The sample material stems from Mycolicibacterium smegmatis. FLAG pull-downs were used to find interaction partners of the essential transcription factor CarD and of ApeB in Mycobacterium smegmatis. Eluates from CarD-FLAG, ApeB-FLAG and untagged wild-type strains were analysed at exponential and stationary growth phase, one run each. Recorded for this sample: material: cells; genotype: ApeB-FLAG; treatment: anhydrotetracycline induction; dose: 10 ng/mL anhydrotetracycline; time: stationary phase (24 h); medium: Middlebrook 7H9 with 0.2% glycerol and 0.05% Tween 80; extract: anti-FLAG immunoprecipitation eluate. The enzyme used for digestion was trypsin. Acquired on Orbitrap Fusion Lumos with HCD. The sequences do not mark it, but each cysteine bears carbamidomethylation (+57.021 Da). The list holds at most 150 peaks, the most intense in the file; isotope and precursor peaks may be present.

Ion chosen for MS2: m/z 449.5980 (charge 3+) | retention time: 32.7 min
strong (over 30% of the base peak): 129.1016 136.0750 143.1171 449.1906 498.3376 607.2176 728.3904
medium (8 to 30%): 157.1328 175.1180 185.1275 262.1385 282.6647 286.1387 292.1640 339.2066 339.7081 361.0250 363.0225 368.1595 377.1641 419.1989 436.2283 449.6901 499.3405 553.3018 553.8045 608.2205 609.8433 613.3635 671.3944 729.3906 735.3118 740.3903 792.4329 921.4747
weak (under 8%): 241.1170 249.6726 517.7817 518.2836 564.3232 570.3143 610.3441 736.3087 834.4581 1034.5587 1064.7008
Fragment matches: y1 175.1180 | y3 436.2283 | y4 564.3232 | y4++ 282.6647 | y5++ 339.2066 | y6 792.4329 | y7 921.4747 | y8 1034.5587 | y8++ 517.7817 | y9++ 553.3018 | y10++ 609.8433 | y3-NH3 419.1989 | y5++ iso1 339.7081 | y8++ iso1 518.2836 | y9++ iso1 553.8045 | y10++ iso1 610.3441
Best hit: KLALEDLKNFR 0.99
Calculated mass: 1345.7718 Da
Bonds covered: 9 of 10
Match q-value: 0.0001
Protein's organism: Mycolicibacterium smegmatis
Observed mass: 1345.772 Da